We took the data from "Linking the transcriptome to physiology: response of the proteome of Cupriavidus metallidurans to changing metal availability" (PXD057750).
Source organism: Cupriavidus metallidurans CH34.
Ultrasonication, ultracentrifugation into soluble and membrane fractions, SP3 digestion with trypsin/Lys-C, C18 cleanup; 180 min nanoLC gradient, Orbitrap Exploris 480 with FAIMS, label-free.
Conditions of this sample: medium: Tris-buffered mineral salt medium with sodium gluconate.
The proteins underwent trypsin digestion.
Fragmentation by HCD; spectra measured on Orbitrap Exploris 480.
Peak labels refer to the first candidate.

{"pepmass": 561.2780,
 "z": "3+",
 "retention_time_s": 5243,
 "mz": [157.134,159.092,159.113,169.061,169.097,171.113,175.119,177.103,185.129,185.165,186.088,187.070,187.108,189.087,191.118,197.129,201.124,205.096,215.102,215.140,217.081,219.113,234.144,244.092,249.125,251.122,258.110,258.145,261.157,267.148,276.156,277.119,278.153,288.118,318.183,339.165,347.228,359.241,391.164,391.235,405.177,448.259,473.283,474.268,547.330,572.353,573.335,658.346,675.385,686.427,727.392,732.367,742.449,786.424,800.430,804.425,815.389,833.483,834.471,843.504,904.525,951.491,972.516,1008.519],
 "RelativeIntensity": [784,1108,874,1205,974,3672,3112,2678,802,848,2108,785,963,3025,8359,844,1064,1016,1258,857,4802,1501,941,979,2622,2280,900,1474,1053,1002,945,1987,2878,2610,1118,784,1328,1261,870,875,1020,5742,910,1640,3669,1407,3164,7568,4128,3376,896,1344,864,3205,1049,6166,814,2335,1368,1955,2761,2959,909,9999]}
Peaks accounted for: 276.156 is y2 +EK | 658.346 is y6 | 786.424 is y7 +K | 972.516 is y8 +W | 732.367 is y12^2 | 219.113 is b2 +AF | 258.145 is y2-H2O | 191.118 is a2 | 159.092 is W immonium
Likeliest peptide: AFFDQTWKPGDIEK [90%]
Mass error: -1.5 ppm | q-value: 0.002 | Species: Cupriavidus metallidurans | Neutral mass: 1680.812 Da | Residues whose order the peaks leave open: A1-F2, F3-T6, P9-I12, E13-K14
Likely co-fragmented peptide: LGFEQVGLMK [z=2] - 171.113 is b2 | 278.153 is y2 | 318.183 is b3 | 391.235 is y3 | 448.259 is y4 | 547.330 is y5 | 675.385 is y6 | 804.425 is y7 | 1008.519 is y9